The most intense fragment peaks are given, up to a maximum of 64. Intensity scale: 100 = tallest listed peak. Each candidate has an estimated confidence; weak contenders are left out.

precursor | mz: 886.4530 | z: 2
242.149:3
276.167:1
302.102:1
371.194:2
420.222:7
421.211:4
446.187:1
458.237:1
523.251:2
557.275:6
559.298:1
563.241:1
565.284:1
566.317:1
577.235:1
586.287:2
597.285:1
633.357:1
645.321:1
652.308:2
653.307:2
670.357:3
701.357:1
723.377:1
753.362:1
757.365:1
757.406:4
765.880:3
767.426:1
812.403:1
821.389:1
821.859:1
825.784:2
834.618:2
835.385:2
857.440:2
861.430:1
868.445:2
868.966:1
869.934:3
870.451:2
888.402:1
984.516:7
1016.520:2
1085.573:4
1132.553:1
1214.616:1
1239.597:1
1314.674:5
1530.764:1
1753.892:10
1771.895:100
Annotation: 242.15 = b2+, 276.17 = y2+, 371.19 = b3+, 420.22 = y4+, 446.19 = int(QEST), 557.28 = y5+, 670.36 = y6+, 701.36 = y13++, 757.37 = y14-NH3++, 757.41 = y7+, 765.88 = y14++, 821.39 = y15-NH3++, 868.45 = y8-NH3+, 984.52 = y9+, 1085.57 = y10+, 1314.67 = y12+, 1530.76 = y14+, 1771.90 = prec+
Assignment: LQESTQTVQSLHGSTR (99%)
Modifications: none | Formula: C72H122N24O28 | Matched intensity: 72% | From protein: Serine/threonine-protein kinase MRCK beta (Cdc42bpb, Q7TT50)

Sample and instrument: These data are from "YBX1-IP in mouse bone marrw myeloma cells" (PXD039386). Biological source: Mus musculus. Recorded for this sample: material: bone marrow myeloma cells; treatment: immunoprecipitation with anti-YBX1 antibody; extract: YBX1 immunoprecipitate, in-gel trypsin digest. Digest: trypsin. Fragmentation: CID; instrument: Q Exactive HF.